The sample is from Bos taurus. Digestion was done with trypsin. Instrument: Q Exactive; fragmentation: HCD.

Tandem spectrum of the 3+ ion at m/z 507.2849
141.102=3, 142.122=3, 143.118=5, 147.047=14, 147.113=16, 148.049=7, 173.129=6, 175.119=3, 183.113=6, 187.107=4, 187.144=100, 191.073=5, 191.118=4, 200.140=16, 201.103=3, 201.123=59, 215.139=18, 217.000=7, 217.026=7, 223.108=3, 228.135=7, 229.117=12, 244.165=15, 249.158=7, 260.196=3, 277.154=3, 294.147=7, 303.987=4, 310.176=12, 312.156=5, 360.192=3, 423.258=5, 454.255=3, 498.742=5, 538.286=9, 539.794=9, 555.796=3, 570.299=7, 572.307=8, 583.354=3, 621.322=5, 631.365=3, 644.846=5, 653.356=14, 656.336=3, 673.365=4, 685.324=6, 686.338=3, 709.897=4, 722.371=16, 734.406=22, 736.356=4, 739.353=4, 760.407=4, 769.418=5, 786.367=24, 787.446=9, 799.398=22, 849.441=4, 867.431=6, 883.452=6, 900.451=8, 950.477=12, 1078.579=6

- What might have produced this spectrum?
  1) TLNIKTDPVDIYK (0.99)

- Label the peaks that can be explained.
  147.113 -> y1, 187.144 -> a2, 215.139 -> b2, 310.176 -> y2, 312.156 -> b3-NH3, 423.258 -> y3, 538.286 -> y4, 539.794 -> y9++, 644.846 -> y11-NH3++, 653.356 -> y11++, 709.897 -> y12++, 734.406 -> y6, 769.418 -> b7-NH3, 849.441 -> y7, 950.477 -> y8, 1078.579 -> y9

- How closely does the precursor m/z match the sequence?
  The error is +2.3 ppm, given a calculated m/z of 507.2837.

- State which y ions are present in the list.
  y1, y2, y3, y4, y6, y7, y8, y9, y11 and y12.

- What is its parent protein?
  Ras GTPase-activating-like protein IQGAP1 (IQGAP1, A0A3Q1MIB0), residues 1084 to 1096.